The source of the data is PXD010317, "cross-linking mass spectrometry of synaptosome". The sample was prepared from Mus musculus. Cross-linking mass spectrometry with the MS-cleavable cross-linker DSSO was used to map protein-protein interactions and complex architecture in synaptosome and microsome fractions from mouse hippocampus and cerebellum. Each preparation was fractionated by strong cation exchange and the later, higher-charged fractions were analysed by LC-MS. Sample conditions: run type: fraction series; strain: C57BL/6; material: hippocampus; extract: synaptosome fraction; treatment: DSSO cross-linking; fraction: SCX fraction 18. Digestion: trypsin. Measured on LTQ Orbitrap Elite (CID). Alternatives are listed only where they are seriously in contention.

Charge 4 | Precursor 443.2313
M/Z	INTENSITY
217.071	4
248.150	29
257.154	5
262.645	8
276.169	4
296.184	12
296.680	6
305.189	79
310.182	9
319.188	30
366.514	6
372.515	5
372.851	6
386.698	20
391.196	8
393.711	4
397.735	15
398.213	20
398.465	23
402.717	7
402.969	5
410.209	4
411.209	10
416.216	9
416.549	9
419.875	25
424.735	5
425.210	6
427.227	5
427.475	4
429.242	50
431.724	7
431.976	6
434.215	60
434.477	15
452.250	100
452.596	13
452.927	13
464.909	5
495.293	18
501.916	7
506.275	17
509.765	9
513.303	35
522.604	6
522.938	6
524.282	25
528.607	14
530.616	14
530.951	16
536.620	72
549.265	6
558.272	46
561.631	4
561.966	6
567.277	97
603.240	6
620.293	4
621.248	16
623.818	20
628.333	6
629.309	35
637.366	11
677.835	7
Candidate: SVHSLIS[Formyl]DFKDPPTAK - probable
Chemical formula: C79H124N20O26; Calculated monoisotopic mass: 1768.8996 Da; Explained intensity: 56%; Cleavages seen: 9 of 15; Protein match: Syntaxin-binding protein 1 (Stxbp1, O08599); Organism: Mus musculus
Assigned peaks: {"y5-H2O 2+": 248.150, "y5 2+": 257.154, "b5 2+": 262.645, "int. FK": 276.169, "b6-H2O 2+": 310.182, "b6 2+": 319.188, "int. DFK": 391.196, "y11 3+": 416.216, "y11 3+ isotope": 416.549, "b11 3+": 419.875, "b8-H2O 2+": 425.210, "b8 2+": 434.215, "y8 2+": 452.250, "y5-H2O": 495.293, "b5-H2O": 506.275, "y9 2+": 509.765, "y5": 513.303, "b5": 524.282, "y14 3+": 528.607, "y10-H2O 2+": 558.272, "y15 3+": 561.631, "y15 3+ isotope": 561.966, "y10 2+": 567.277, "y11 2+": 623.818, "y6": 628.333, "b11 2+": 629.309, "b6": 637.366, "b12 2+": 677.835}